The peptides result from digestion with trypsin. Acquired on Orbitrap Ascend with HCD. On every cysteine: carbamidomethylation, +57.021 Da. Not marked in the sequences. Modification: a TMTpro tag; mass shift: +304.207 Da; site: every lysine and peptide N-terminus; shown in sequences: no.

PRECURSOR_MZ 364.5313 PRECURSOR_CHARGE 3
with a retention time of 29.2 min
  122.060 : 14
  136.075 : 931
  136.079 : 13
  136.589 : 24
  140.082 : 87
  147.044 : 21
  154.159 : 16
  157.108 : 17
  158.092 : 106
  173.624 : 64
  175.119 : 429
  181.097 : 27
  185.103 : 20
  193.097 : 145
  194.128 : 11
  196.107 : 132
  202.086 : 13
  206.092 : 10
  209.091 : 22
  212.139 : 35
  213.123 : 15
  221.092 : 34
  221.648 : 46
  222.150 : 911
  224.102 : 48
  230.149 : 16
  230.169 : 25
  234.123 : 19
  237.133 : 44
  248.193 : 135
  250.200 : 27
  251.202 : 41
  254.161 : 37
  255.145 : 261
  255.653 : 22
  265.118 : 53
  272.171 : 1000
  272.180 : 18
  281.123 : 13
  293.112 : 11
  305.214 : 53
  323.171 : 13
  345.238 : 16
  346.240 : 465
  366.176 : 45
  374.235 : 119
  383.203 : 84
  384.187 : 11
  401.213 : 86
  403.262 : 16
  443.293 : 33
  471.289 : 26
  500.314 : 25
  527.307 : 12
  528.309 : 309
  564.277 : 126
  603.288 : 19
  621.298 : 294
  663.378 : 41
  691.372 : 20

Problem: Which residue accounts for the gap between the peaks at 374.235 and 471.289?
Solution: The gap comes to 97.054. The residue that fits is proline (P), residue mass 97.053.

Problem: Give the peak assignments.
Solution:
- 136.075: Y immonium
- 136.589: y2++
- 157.108: y1-H2O+
- 158.092: y1-NH3+
- 175.119: y1+
- 193.097: int GY-CO
- 221.092: int GY
- 254.161: y2-H2O+
- 255.145: y2-NH3+
- 265.118: int YE-CO
- 272.171: y2+
- 293.112: int YE
- 305.214: cleaved tag
- 346.240: a1+
- 374.235: b1+
- 383.203: y3-H2O+
- 384.187: y3-NH3+
- 401.213: y3+
- 443.293: a2+
- 471.289: b2+
- 500.314: a3+
- 528.309: b3+
- 564.277: y4+
- 603.288: y5-H2O+
- 621.298: y5+
- 663.378: a4+
- 691.372: b4+

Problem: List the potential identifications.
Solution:
1) S[-18.0106]PGYEPR, 90%

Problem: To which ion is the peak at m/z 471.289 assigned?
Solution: m/z 471.289 is b2+: the first 2 residues (SP), charge 1+.

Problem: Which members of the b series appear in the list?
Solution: b1, b2, b3 and b4.

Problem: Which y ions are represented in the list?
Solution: y1, y2, y3, y4 and y5.

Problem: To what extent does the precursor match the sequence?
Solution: The deviation from the calculated m/z of 364.5317 is -1.0 ppm.